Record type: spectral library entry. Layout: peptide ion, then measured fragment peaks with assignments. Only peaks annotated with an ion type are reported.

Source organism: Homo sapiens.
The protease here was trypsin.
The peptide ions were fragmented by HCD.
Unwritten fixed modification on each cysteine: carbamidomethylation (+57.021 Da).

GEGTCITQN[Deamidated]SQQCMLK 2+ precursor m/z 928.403
#1 129.102 84 = y1-H2O
#2 130.086 109 = y1-NH3
#3 133.043 132 = immonium C(cam)
#4 147.113 181 = y1
#5 159.076 142 = a2
#6 187.071 191 = b2
#7 230.113 38 = int. TQ
#8 244.094 93 = b3
#9 246.127 238 = int. CI-CO
#10 260.196 150 = y2
#11 262.085 101 = int. TC
#12 274.121 115 = int. CI
#13 301.096 156 = int. GTC-H2O
#14 319.106 149 = int. GTC
#15 327.130 140 = b4-H2O
#16 344.157 77 = int. SQQ
#17 345.140 160 = b4
#18 357.157 43 = int. TCI-H2O
#19 375.170 74 = int. TCI
#20 391.237 138 = y3
#21 487.160 183 = b5-H2O
#22 505.171 73 = b5
#23 551.268 303 = y4
#24 590.261 112 = a6
#25 600.244 178 = b6-H2O
#26 618.256 84 = b6
#27 662.303 66 = y5-NH3
#28 679.325 165 = y5
#29 701.291 61 = b7-H2O
#30 719.299 47 = b7
#31 790.357 53 = y6-NH3
#32 807.383 90 = y6
#33 894.416 392 = y7
#34 992.408 37 = y8-NH3
#35 1009.443 413 = y8
#36 1119.485 45 = y9-H2O
#37 1120.477 169 = y9-NH3
#38 1137.502 316 = y9
#39 1221.529 81 = y10-NH3
#40 1238.550 999 = y10
#41 1351.632 219 = y11
#42 1511.660 99 = y12
Certainty: 99%

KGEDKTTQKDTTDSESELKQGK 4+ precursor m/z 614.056
#1 101.071 68 = immonium Q
#2 102.055 165 = immonium E
#3 129.102 999 = y1-H2O
#4 130.086 135 = y1-NH3
#5 147.112 77 = y1
#6 186.124 47 = b2
#7 315.166 49 = b3
#8 332.192 83 = y3
#9 395.226 217 = y7^2
#10 460.287 180 = y4
#11 503.263 140 = y9^2
#12 558.280 52 = b5
#13 560.771 42 = y10^2
#14 573.372 194 = y5
#15 609.553 75 = precursor-H2O^4
#16 609.797 327 = precursor-NH3^4
#17 610.051 382 = precursor-NH3^4+i
#18 702.412 85 = y6
#19 719.327 67 = y13^2
#20 759.839 55 = b14-NH3^2
#21 775.707 157 = y21^3
#22 783.393 49 = y14^2
#23 789.446 324 = y7
#24 832.879 137 = b15^2
#25 838.904 44 = y15-NH3^2
Certainty: 99%